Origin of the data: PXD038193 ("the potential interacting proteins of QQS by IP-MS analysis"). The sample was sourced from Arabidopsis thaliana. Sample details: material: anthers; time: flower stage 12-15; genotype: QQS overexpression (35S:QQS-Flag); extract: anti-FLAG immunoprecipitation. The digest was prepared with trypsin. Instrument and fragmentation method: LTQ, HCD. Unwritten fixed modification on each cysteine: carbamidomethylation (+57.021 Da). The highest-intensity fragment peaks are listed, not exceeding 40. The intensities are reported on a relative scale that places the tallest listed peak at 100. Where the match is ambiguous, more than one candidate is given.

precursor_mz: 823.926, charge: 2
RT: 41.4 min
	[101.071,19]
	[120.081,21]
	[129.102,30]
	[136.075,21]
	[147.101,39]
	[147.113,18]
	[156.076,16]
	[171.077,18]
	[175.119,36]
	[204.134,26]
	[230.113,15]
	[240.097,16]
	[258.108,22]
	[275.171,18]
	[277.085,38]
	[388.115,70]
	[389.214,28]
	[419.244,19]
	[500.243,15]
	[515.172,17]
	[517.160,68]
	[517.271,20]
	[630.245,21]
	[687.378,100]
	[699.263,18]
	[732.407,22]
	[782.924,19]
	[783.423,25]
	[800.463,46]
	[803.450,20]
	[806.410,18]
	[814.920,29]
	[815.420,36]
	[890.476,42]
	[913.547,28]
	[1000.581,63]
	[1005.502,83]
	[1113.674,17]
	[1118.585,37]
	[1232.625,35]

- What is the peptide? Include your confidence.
  QEM[+15.9949]ELSLIGLQNAGK
Match confidence: firm, 99%
Competing matches: none found

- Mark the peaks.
  y1 at 147.113, y2 at 204.134, y3 at 275.171, y4 at 389.214, y5 at 517.271, y7 at 687.378, y8 at 800.463, y9 at 913.547, y10 at 1000.581, b2 at 258.108, y1-H2O at 129.102, y5-NH3 at 500.243, b2-H2O at 240.097, b3-NH3 at 388.115, b4-NH3 at 517.160, b5-NH3 at 630.245, a1 at 101.071, a2 at 230.113, parent-H2O++ at 814.920, int EM[+15.9949] at 277.085, parent-H2O++ isotope at 815.420

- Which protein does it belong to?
  ADP-ribosylation factor-like protein 8a (ARL8A, Q8VY57), residues 18 to 32 (shared; other genes: 1).

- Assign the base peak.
  The signal at m/z 687.378 corresponds to y7, namely the last 7 residues (GLQNAGK), charge 1+.

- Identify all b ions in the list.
  b2.